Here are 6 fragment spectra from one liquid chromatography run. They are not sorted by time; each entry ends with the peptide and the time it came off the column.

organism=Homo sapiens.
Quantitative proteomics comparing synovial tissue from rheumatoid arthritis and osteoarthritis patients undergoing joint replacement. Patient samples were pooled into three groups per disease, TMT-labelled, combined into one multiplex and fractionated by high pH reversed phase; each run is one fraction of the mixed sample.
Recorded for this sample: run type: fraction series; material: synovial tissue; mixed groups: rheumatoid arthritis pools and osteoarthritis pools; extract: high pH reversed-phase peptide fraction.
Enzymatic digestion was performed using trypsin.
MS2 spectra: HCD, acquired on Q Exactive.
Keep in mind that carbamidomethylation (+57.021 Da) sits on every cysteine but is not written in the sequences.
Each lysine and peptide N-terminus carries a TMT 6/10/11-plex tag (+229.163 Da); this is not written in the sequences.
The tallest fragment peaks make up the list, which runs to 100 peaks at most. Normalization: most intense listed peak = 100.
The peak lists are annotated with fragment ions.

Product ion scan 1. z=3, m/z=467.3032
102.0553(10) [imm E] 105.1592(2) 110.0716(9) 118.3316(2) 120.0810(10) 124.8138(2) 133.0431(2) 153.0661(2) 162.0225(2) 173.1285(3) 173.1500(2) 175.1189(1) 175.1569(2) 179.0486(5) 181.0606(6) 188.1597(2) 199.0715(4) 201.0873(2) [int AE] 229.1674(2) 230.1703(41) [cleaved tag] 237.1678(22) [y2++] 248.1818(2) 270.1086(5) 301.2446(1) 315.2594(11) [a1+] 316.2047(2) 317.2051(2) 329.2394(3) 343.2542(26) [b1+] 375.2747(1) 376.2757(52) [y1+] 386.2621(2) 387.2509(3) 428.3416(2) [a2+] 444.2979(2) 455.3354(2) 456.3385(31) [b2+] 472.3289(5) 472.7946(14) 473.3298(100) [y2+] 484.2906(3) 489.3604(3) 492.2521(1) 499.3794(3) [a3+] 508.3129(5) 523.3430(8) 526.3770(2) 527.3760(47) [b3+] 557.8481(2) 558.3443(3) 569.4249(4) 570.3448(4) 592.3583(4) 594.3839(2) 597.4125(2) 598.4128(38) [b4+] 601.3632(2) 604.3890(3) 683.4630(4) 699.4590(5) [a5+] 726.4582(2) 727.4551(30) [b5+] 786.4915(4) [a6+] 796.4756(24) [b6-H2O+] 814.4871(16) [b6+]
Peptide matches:
- ILAAESLPK: 0.99
tR = 35.6 min

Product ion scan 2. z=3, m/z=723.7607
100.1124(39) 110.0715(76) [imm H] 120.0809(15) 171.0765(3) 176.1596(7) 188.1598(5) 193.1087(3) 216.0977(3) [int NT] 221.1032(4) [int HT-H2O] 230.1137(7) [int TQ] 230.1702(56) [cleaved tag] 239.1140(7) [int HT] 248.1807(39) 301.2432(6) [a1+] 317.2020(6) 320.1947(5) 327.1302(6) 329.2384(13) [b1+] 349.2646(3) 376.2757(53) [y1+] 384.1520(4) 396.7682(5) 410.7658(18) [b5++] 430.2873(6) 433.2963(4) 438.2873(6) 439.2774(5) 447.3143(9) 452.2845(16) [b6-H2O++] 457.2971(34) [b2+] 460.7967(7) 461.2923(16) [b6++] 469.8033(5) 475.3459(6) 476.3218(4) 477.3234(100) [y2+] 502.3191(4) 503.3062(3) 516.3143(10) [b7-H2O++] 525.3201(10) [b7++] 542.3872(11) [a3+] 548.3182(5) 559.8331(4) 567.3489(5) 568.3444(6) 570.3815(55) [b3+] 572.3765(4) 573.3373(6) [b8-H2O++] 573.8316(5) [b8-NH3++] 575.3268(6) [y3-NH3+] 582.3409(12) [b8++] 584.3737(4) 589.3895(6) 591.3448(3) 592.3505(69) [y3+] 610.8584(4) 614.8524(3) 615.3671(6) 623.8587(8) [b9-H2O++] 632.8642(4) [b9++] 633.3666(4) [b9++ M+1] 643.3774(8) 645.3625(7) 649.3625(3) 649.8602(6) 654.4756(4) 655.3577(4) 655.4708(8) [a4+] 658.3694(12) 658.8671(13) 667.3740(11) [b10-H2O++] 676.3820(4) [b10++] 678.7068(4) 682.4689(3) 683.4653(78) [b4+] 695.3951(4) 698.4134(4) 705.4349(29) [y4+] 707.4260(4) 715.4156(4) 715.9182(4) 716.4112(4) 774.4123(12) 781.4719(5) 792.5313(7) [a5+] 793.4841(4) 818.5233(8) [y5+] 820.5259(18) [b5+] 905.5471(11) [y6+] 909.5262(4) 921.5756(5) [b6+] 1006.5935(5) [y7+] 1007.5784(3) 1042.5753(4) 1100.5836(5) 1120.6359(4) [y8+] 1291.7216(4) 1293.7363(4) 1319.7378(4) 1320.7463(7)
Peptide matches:
- VQLLHTQNTSLIN[Deamidated]TK: 0.99
tR = 33.9 min

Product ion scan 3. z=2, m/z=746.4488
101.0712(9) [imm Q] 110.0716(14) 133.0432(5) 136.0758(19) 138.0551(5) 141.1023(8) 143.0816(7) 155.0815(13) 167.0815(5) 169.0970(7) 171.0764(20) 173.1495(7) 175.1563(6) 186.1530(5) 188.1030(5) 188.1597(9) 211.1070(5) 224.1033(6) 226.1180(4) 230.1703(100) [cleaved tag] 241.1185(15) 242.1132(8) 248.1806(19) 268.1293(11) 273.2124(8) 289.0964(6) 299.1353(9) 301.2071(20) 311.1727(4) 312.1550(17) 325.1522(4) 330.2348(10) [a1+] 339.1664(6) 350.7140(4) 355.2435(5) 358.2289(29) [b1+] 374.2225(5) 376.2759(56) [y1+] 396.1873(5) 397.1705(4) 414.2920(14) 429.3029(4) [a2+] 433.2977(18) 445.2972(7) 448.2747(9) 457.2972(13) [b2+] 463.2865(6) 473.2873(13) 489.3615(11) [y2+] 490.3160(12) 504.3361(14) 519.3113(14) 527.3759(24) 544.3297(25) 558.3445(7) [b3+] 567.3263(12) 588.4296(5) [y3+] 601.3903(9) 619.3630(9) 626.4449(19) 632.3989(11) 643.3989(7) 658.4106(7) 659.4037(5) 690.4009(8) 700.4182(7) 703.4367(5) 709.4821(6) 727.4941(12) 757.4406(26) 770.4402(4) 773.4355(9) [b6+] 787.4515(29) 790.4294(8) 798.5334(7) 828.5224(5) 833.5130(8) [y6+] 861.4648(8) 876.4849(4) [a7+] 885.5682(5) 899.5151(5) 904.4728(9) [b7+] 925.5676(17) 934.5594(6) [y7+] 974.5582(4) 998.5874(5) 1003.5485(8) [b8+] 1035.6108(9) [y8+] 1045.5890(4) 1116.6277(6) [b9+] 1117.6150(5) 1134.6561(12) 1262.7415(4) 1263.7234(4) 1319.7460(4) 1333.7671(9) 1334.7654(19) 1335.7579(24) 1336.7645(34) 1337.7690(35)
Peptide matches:
- QVTTGGMVLK: 0.99
tR = 30.6 min

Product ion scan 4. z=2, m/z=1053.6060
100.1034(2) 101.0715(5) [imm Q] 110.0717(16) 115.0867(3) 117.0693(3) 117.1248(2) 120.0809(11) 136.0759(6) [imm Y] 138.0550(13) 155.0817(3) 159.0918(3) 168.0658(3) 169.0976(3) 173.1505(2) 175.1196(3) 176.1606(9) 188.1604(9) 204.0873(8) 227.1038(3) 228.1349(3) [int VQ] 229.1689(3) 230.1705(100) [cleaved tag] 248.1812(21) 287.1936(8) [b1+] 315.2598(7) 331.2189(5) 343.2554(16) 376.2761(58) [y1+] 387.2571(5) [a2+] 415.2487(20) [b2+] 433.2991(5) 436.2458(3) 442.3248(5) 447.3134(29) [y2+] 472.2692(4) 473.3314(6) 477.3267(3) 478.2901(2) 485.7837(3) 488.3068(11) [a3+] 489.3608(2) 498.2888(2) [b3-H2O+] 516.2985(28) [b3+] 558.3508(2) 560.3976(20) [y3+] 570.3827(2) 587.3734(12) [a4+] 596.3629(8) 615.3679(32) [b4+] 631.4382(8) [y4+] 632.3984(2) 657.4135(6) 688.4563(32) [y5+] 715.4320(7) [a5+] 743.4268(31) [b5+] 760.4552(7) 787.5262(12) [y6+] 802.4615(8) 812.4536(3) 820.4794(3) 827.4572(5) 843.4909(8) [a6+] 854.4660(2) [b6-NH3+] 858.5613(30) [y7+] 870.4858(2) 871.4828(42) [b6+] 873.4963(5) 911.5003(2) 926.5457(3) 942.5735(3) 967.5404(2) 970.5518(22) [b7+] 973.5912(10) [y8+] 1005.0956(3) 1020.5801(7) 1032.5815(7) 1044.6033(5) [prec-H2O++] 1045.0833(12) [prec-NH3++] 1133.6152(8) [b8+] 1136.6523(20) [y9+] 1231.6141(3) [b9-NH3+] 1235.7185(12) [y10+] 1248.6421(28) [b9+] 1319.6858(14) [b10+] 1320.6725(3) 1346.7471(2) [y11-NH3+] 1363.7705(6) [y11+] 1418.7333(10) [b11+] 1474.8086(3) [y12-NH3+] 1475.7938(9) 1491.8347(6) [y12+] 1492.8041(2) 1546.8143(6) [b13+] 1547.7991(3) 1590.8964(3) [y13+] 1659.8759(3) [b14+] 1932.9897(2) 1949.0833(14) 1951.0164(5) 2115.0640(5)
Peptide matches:
- GQTVQQVYN[Deamidated]AVGALAK: 0.99
tR = 48.5 min

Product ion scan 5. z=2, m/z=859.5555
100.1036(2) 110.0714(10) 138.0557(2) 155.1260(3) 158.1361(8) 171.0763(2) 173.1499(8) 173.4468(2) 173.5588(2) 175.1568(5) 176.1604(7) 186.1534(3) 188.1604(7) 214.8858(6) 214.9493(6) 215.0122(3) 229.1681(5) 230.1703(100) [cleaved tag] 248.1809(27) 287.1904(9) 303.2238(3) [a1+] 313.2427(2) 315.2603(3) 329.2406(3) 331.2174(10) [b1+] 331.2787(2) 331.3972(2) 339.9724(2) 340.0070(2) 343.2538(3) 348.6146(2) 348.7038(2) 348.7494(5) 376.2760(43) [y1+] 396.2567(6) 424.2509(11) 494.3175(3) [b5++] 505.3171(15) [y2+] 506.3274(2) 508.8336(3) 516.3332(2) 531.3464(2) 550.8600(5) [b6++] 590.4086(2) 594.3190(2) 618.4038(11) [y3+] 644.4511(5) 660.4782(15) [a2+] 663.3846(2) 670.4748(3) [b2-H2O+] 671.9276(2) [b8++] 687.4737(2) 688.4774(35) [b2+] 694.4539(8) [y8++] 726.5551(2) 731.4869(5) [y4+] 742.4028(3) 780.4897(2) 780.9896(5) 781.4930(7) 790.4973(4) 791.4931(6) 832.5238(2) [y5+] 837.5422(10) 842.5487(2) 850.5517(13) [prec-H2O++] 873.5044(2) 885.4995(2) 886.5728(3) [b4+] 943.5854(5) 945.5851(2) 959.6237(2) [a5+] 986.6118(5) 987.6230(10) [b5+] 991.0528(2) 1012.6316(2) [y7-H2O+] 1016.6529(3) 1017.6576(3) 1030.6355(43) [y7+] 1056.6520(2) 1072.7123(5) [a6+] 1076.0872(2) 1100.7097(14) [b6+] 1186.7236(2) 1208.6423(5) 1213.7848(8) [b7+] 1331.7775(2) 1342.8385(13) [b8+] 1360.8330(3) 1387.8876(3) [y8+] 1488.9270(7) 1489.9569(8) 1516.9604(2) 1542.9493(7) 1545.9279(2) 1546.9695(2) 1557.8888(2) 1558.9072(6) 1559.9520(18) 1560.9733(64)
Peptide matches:
- TKPTTIIEK: 0.99
tR = 26.8 min

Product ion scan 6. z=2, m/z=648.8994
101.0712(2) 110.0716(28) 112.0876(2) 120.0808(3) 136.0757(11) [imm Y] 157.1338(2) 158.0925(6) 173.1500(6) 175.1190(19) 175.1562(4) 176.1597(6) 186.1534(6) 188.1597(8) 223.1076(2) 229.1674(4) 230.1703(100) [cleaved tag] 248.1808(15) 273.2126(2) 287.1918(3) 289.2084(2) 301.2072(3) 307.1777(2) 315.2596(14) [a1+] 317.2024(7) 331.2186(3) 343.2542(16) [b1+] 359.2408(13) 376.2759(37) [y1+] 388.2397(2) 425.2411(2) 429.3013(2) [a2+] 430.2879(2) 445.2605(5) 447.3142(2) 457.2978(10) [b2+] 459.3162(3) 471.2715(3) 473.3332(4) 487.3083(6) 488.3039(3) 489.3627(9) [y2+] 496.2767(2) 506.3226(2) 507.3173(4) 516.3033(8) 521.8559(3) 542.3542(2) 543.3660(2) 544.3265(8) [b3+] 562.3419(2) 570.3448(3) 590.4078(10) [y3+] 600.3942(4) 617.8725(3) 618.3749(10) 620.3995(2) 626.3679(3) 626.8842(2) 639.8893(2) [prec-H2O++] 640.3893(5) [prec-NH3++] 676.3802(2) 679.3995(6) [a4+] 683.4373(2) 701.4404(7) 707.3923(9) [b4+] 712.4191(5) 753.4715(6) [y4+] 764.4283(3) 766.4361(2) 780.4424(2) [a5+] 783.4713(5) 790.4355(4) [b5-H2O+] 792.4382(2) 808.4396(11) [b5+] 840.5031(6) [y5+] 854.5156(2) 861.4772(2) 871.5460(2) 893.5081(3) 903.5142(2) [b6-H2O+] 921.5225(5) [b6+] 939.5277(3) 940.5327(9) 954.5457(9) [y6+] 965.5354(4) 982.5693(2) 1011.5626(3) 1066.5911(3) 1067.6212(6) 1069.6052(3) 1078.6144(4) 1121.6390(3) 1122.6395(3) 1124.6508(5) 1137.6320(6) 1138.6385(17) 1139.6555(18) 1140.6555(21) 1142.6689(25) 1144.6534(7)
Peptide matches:
- LNSYTIK: 0.99
tR = 31.0 min